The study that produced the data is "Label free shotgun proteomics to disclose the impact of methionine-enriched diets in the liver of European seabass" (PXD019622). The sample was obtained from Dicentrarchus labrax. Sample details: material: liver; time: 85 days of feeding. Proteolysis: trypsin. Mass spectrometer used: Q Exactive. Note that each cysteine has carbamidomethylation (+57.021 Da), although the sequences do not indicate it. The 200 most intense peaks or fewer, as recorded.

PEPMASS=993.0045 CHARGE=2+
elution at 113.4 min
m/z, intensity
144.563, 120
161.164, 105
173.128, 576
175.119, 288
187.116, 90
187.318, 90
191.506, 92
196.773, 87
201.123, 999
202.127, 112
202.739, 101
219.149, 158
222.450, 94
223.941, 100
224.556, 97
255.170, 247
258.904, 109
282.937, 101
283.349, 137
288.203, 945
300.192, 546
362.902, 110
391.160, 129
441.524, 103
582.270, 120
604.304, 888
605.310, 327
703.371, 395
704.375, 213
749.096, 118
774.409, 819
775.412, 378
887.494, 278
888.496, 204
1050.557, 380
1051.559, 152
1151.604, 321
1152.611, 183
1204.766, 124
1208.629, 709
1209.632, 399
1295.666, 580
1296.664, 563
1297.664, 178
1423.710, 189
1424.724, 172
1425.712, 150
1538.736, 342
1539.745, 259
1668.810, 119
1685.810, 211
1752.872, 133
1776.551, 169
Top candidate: SLVFDQSGTYLAVGGSDIR
Confidence: 99%
Molecular formula: C87H137N23O30; Monoisotopic mass: 1983.9902 Da; Precursor mass error: +2.2 ppm; Explained intensity: 80%; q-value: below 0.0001; Taxon: Dicentrarchus labrax; Order not shown by the fragments: S1-L2, G14-D17
Identified fragments:
y1: 175.119
y2: 288.203
y6: 604.304
y7: 703.371
y8: 774.409
y9: 887.494
y10: 1050.557
y11: 1151.604
y12: 1208.629
y13: 1295.666
y14: 1423.710
y15: 1538.736
y16: 1685.810
b2: 201.123
b3: 300.192
a2: 173.128
int(FDQ): 391.160
b2 isotope: 202.127
y6 isotope: 605.310
y7 isotope: 704.375
y8 isotope: 775.412
y9 isotope: 888.496
y10 isotope: 1051.559
y11 isotope: 1152.611
y12 isotope: 1209.632
y13 isotope: 1296.664
y13 2nd isotope: 1297.664
y14 isotope: 1424.724
y15 isotope: 1539.745